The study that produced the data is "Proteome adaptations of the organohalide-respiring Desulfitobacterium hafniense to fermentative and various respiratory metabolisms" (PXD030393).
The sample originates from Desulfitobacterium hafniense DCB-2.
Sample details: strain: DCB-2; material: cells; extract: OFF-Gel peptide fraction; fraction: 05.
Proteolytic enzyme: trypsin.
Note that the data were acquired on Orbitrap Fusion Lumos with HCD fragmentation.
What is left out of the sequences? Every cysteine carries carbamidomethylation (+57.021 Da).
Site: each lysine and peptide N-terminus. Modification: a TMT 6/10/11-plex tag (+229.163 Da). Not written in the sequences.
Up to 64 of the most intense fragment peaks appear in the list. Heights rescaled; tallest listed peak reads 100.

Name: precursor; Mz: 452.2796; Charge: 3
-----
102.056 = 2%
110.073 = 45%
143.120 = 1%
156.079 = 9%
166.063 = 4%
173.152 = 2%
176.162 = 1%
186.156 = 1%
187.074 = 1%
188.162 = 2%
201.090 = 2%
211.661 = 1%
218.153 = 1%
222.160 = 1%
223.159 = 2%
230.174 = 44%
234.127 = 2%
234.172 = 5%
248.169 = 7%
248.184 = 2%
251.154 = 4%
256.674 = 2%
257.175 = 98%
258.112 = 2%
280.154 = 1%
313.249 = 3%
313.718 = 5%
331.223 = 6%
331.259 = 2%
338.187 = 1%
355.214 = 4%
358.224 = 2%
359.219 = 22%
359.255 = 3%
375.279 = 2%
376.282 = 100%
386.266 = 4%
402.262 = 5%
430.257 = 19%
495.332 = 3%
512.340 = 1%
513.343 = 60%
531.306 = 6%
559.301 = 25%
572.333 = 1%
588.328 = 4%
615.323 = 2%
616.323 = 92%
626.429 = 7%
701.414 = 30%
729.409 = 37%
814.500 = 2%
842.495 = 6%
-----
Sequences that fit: {"EAEGLIHK": "99%"}
Modified residues: only the fixed ones
Chemical formula: C55[13C]8H105N13[15N]2O17
Monoisotopic mass: 1353.8022 Da
Matched intensity: 91%
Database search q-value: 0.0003
Protein: Ribosomal protein uS12 methylthiotransferase RimO (rimO, Q24W37)
Position in protein: 285-292
Precursor neutral mass: 1353.817 Da
Fragment annotation:
376.282 → y1
257.175 → y2^2
616.323 → b4
513.343 → y2
110.073 → H immonium
230.174 → intact tag
729.409 → b5
701.414 → a5
559.301 → b3
359.219 → b1
430.257 → b2
626.429 → y3
331.223 → a1
531.306 → a3
842.495 → b6
402.262 → a2
313.718 → y3^2
588.328 → a4
251.154 → int IH
495.332 → y2-H2O
359.255 → y1-NH3
258.112 → int AEG
814.500 → a6
102.056 → E immonium
201.090 → int AE
223.159 → int IH-CO
187.074 → int EG